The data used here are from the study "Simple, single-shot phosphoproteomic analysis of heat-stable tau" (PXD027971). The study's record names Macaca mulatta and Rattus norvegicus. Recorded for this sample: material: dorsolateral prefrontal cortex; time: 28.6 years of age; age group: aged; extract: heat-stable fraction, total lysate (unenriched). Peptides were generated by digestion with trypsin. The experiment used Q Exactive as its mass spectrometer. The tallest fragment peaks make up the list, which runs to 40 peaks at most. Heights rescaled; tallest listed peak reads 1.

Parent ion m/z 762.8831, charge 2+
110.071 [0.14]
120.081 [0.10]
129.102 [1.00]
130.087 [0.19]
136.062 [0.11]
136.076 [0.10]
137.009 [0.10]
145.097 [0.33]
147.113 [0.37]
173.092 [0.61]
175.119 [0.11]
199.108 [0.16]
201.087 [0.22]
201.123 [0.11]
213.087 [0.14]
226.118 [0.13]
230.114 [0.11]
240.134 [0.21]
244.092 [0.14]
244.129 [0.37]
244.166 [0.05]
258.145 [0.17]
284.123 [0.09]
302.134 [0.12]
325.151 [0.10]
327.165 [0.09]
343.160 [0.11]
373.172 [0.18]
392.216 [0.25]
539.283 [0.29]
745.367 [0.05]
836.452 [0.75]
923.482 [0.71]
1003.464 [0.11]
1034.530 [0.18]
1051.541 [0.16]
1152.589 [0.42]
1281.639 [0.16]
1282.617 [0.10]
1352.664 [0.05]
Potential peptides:
1. TAAETQSPSLFGSTK (confidence 0.99)
Molecular formula: C65H105N17O25; Monoisotopic mass: 1523.7468 Da; Cleavages seen: 9 of 14; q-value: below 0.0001; Observed mass: 1523.752 Da; Stretches of unproven order: T1-A2, P8-L10, G12-T14
Annotated peaks: 120.081 = imm. F, 129.102 = y1-H2O, 130.087 = y1-NH3, 145.097 = a2, 147.113 = y1, 173.092 = b2, 201.087 = int AE, 201.123 = int SL, 226.118 = b3-H2O, 230.114 = int TQ, 244.129 = b3, 284.123 = int AET-H2O, 302.134 = int AET, 373.172 = b4, 392.216 = y4, 539.283 = y5, 836.452 = y8, 923.482 = y9, 1051.541 = y10, 1152.589 = y11, 1281.639 = y12, 1352.664 = y13